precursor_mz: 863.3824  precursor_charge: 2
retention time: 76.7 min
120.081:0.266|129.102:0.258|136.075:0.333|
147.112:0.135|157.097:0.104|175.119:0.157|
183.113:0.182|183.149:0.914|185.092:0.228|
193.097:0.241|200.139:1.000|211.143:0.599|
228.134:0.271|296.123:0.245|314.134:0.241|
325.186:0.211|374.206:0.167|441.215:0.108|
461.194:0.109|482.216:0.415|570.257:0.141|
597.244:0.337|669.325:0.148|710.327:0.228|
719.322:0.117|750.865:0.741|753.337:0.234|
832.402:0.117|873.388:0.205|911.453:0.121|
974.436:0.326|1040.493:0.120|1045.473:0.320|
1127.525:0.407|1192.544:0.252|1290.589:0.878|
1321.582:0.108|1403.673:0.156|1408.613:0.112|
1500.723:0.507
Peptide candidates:
1) GYPSEFATYLN(+0.98)FC(+57.02)R	0.99
Molecular formula: C79H108N18O24S
Precursor mass error: -0.1 ppm
Backbone bonds with an ion: 11 of 13
Protein's organism: Homo sapiens
Precursor neutral mass: 1724.750 Da
Assignments:
482.22,y3
597.24,y4
136.08,imm(Y)
974.44,y7
1045.47,y8
120.08,imm(F)
1192.54,y9
296.12,internal-PSE-H2O
314.13,internal-PSE
193.10,a2
753.34,y12(2+)
710.33,y5
873.39,y6
175.12,y1
1408.61,y11
1321.58,y10

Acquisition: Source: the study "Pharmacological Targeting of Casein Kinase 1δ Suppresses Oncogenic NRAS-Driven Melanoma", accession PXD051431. Organism: Homo sapiens. Sample conditions: material: cells; treatment: bait: FLAG-S-USP46; extract: tandem affinity purification (anti-FLAG then S-protein). Protease used: trypsin. The peptide ions were fragmented by HCD; the mass spectrometer was Q Exactive.